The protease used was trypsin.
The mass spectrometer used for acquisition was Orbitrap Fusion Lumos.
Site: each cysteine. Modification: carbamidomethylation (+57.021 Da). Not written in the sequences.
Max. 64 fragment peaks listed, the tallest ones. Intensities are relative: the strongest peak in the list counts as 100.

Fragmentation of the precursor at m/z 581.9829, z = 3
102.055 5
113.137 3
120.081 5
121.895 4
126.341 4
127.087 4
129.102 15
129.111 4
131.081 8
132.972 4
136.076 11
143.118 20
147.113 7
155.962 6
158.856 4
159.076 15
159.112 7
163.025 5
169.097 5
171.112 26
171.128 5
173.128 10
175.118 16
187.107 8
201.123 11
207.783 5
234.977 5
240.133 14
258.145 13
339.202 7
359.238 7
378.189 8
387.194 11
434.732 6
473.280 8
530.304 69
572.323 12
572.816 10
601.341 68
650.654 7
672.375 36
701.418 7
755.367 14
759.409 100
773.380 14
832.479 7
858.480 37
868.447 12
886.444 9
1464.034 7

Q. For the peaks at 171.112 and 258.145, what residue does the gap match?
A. Peak-to-peak difference 87.033; matches serine (S), residue mass 87.032.

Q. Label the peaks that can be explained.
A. y1+ = 175.118; y3+ = 359.238; y4+ = 473.280; y5+ = 530.304; y6+ = 601.341; y7+ = 672.375; y8+ = 759.409; y9+ = 858.480; b2+ = 171.112; b3+ = 258.145; b8+ = 773.380; b3-H2O+ = 240.133; b4-H2O+ = 339.202; b8-H2O+ = 755.367; b9-H2O+ = 868.447; a2+ = 143.118; int(AS-CO) = 131.081; int(AS) = 159.076; int(SV-CO) = 159.112; int(SV-H2O) = 169.097; int(SL-CO) = 173.128; int(SV) = 187.107; int(SL) = 201.123; Imm-R = 129.111

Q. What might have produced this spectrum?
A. VASVSQNSLVSAAGNIAR
How sure: firm, 99%

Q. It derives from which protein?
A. Nuclear pore complex protein Nup155 (nup155.L, Q7ZWL0), residues 309 to 326.

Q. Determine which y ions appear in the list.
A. y1, y3, y4, y5, y6, y7, y8 and y9.